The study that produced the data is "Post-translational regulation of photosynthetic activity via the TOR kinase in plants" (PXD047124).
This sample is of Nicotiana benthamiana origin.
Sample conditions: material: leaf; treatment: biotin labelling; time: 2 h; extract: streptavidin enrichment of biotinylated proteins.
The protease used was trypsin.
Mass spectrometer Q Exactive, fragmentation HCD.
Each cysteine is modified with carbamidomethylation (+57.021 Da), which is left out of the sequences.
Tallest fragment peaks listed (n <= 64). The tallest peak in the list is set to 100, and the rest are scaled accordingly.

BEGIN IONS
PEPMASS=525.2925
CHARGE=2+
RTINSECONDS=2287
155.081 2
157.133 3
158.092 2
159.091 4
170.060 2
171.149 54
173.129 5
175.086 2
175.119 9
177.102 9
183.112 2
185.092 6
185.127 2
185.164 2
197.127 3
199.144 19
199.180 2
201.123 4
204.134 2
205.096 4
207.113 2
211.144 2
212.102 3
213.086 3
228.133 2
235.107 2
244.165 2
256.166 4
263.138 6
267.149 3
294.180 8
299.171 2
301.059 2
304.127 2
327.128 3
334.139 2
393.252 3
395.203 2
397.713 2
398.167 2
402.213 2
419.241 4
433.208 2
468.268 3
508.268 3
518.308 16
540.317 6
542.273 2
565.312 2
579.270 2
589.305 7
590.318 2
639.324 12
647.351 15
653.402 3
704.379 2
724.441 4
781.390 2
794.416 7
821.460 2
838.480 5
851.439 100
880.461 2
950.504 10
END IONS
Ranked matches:
#1 VVGFEVRPF: 0.99
Chemical formula: C51H76N12O12 | Mass error: -0.1 ppm | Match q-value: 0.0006 | Neutral mass: 1048.570 Da | Residues whose order the peaks leave open: P8-F9
Peak assignments: 171.149 = a2, 177.102 = int GF-CO, 199.144 = b2, 205.096 = int GF, 256.166 = b3, 263.138 = y2, 334.139 = int GFE, 397.713 = y6++, 402.213 = y3-NH3, 419.241 = y3, 433.208 = int VGFE, 518.308 = y4, 647.351 = y5, 794.416 = y6, 851.439 = y7, 950.504 = y8